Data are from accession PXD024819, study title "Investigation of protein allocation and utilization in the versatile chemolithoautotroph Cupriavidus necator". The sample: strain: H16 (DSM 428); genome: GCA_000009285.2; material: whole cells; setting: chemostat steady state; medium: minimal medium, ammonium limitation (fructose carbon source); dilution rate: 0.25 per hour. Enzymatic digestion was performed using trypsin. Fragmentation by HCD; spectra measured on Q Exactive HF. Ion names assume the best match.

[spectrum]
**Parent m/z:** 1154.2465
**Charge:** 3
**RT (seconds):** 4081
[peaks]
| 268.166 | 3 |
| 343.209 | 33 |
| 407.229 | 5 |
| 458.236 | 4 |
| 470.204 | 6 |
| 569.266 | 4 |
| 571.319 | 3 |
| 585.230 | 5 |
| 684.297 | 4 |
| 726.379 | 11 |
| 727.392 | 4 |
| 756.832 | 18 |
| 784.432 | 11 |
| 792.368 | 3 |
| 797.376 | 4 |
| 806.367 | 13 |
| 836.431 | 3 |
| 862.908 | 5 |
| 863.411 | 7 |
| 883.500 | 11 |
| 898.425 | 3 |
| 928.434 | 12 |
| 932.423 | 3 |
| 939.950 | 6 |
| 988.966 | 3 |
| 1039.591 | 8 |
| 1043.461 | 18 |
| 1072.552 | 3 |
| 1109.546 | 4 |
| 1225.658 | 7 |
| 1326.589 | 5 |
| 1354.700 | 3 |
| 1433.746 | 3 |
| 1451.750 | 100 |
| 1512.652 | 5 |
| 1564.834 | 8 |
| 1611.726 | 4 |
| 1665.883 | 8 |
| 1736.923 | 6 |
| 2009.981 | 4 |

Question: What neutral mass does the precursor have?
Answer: From (m/z − 1.00728) × 3 we get 3459.718 Da.

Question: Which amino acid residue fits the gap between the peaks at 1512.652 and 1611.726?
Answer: That is a gap of 99.074, so it matches valine (V) (residue mass 99.068).

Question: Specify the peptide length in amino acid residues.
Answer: 33 amino acid residues.

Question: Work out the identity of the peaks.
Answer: 343.209 is y3 +PAR, 458.236 is y4 +D, 571.319 is y5 +I, 784.432 is y8 +GGV, 883.500 is y9 +V, 1039.591 is y11 +GV, 1225.658 is y13 +GE, 1354.700 is y14 +E, 1451.750 is y15 +P, 726.379 is y15^2+, 1564.834 is y16 +L, 1665.883 is y17 +T, 1736.923 is y18 +A, 928.434 is b8, 1043.461 is b9 +D, 1326.589 is b11 +PW, 1512.652 is b13 +GE, 756.832 is b13^2+, 1611.726 is b14 +V, 806.367 is b14^2+, 862.908 is b15^2+ +L, 898.425 is b16^2+ +A, 2009.981 is b18 +TL, 1433.746 is y15-18, 939.950 is b17-18^2+, 1109.546 is b20-18^2+, 470.204 is PWGE internal, 863.411 is b15^2+ 13C

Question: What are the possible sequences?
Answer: TWGHSM[+15.9949]LVDPWGEVLATLPEGEGVVGGVIDPAR
How sure: 0.99